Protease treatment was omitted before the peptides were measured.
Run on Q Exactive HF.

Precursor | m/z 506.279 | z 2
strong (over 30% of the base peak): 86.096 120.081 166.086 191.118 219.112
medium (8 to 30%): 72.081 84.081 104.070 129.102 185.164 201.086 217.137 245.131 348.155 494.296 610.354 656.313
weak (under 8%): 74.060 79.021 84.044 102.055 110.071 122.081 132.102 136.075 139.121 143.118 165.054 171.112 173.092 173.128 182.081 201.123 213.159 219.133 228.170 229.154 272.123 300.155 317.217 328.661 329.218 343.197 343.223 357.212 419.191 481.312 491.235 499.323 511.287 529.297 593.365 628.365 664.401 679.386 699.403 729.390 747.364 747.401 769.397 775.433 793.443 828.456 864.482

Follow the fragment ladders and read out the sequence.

Precursor (2+) at m/z 506.279: neutral mass 1010.543 Da.

y-ion series, C-terminus onward, starting at 19.018 (water plus a proton):
y1 166.086: +147.068 = F
y? 494.296: +328.210 = a stretch of undetermined residues
y? 593.365: +99.069 = V
y? 664.401: +71.036 = A
y? 793.443: +129.042 = E
y? 864.482: +71.039 = A
Final y -> MH+: 147.07 = F

b-ion ladder, read starting at the N-terminus, from a single proton (1.007):
b2 219.112: +218.105 = possibly A + F (order not shown)
b3 348.155: +129.043 = E
b4 419.191: +71.036 = A
b? 747.401: +328.210 = a stretch of undetermined residues
MH+ less water exceeds the last b ion by 246.14, corresponding to possibly F + V (order not shown)

From b 747.401, y 494.296 and the neutral mass: 229.14 = possibly K + T (order not shown)
From b 747.401, y 166.086 and the neutral mass: 99.07 = V

Sequence with mass gaps: FAEAV[229.14]VF.

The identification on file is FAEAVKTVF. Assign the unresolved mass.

The gap of 229.14 is KT, calculated 229.143.
Whole peptide: calculated 1010.544 Da, measured 1010.543.

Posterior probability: 0.99
Ions assigned: 166.086 [y1 +F]; 494.296 [y4 +KTV]; 593.365 [y5 +V]; 664.401 [y6 +A]; 793.443 [y7 +E]; 864.482 [y8 +A]; 219.112 [b2 +FA]; 348.155 [b3 +E]; 419.191 [b4 +A]; 747.401 [b7 +VKT]; 775.433 [y7-H2O]; 729.390 [b7-H2O]; 828.456 [b8-H2O]; 191.118 [a2]; 143.118 [int. AV-CO]; 171.112 [int. AV]; 173.092 [int. AE-CO]; 173.128 [int. TV-CO]; 201.086 [int. AE]; 201.123 [int. TV]; 228.170 [int. VK]; 272.123 [int. AEA]; 300.155 [int. EAV]; 329.218 [int. VKT]; 72.081 [imm. V]; 74.060 [imm. T]; 84.044 [imm. E-H2O]; 84.081 [imm. K-NH3]; 102.055 [imm. E]; 120.081 [imm. F]